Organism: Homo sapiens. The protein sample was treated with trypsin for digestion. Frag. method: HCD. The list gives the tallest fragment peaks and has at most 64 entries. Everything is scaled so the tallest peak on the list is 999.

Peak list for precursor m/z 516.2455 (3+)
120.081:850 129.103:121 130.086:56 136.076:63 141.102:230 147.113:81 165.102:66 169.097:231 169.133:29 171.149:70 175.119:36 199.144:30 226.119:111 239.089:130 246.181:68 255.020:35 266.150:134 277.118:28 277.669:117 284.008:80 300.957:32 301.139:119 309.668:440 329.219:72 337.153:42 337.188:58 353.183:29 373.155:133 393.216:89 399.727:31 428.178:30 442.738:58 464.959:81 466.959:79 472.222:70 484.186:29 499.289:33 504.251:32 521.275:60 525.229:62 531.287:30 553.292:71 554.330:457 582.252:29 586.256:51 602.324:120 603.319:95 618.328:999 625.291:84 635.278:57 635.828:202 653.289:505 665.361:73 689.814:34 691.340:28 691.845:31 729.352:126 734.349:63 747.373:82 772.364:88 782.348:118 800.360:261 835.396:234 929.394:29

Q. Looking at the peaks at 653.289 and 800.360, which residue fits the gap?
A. The spacing comes out at 147.071. That corresponds to phenylalanine (F), residue mass 147.068.

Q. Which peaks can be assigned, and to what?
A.
| m/z | ion |
|---|---|
| 147.11 | y1 +K |
| 246.18 | y2 +V |
| 393.22 | y3 +M(ox) |
| 521.28 | y4 +Q |
| 618.33 | y5 +P |
| 309.67 | y5^2+ |
| 747.37 | y6 +E |
| 689.81 | y13^2+ |
| 169.10 | b2 +AP |
| 266.15 | b3 +P |
| 337.19 | b4 +A |
| 653.29 | b8 |
| 800.36 | b9 +F |
| 929.39 | b10 +E |
| 129.10 | y1-H2O |
| 130.09 | y1-NH3 |
| 329.22 | y3-CH4SO |
| 504.25 | y4-NH3 |
| 554.33 | y5-CH4SO |
| 277.67 | y5-CH4SO^2+ |
| 525.23 | y9-NH3^2+ |
| 635.28 | b8-H2O |
| 782.35 | b9-H2O |
| 141.10 | a2 |
| 625.29 | a8 |
| 772.36 | a9 |
| 226.12 | int PQ |
| 277.12 | int FE |
| 353.18 | int PPAS |
| 373.16 | int PQM(ox) |
| 428.18 | int PASGD |
| 472.22 | int PQM(ox)V |
| 120.08 | imm(F) |

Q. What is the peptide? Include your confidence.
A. APPASGDGFEPQM(ox)VK [near certain]